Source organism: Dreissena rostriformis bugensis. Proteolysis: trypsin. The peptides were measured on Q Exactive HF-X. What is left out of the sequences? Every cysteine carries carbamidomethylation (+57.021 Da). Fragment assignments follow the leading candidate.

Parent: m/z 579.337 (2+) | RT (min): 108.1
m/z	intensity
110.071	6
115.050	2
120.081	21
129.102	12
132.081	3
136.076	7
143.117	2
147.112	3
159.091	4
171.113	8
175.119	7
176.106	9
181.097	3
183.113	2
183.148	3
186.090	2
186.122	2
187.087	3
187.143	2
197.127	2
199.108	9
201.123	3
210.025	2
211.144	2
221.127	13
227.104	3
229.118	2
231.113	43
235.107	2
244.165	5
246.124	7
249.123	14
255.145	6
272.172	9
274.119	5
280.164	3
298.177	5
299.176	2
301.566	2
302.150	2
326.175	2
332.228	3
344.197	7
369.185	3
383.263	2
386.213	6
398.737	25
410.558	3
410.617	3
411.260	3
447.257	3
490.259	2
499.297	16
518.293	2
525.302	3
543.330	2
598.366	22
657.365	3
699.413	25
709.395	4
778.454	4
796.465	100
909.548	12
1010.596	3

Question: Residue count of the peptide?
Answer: Length: 10 residues.

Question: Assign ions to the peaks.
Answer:
175.119,y(1) +R
272.172,y(2) +P
386.213,y(3) +N
499.297,y(4) +L
598.366,y(5) +V
699.413,y(6) +T
796.465,y(7) +P
398.737,y(7)^2
909.548,y(8) +L
1010.596,y(9) +T
249.123,b(2) +FT
255.145,y(2)-NH3
369.185,y(3)-NH3
778.454,y(7)-H2O
231.113,b(2)-H2O
344.197,b(3)-H2O
221.127,a(2)
171.113,internal PT-CO
181.097,internal PT-H2O
183.113,internal TV-H2O
183.148,internal LP-CO
199.108,internal PT
201.123,internal TV
211.144,internal LP
280.164,internal PTV-H2O
298.177,internal PTV
411.260,internal LPTV
525.302,internal PTVLN
120.081,immonium F

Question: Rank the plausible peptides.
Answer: FTLPTVLNPR
ID confidence: 99%